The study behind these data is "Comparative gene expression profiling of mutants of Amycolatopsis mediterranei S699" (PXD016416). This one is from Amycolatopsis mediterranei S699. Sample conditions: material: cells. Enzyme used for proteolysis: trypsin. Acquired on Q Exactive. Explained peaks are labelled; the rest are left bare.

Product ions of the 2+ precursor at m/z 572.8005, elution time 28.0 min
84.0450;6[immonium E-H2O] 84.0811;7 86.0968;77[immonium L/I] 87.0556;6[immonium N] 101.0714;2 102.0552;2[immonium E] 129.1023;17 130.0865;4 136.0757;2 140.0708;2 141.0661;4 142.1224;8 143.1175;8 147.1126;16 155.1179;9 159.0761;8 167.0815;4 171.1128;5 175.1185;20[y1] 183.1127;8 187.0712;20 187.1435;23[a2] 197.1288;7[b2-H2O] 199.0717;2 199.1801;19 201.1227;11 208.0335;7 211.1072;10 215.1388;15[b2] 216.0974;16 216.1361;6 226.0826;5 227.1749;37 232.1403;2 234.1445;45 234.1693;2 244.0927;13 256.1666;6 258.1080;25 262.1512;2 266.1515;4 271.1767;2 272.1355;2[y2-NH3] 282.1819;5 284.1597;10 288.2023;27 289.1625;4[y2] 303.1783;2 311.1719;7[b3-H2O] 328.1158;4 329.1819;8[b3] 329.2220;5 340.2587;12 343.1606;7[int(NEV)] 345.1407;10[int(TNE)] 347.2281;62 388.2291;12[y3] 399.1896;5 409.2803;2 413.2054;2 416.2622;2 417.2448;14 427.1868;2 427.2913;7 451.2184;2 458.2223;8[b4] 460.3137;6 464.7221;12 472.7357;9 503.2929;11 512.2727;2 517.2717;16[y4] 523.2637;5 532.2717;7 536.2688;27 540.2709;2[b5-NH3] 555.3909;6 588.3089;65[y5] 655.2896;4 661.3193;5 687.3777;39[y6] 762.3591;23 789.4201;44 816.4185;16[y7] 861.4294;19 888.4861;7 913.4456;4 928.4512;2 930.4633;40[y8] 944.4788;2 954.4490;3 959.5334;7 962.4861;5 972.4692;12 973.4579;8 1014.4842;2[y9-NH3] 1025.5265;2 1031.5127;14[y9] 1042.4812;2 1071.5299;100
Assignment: ITNEVAEVNR - 99%
Mods: none
Formula: C47H81N15O18
Calculated monoisotopic mass: 1143.5884 Da
Error: -1.7 ppm
Matched intensity: 33%
Cleavages seen: 9 of 9
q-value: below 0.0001
Protein match: GMP synthase [glutamine-hydrolyzing] (guaA, A0A9R0NRH7)
Protein's organism: Amycolatopsis mediterranei
Precursor neutral mass: 1143.586 Da
Order not fixed by the main ion series: none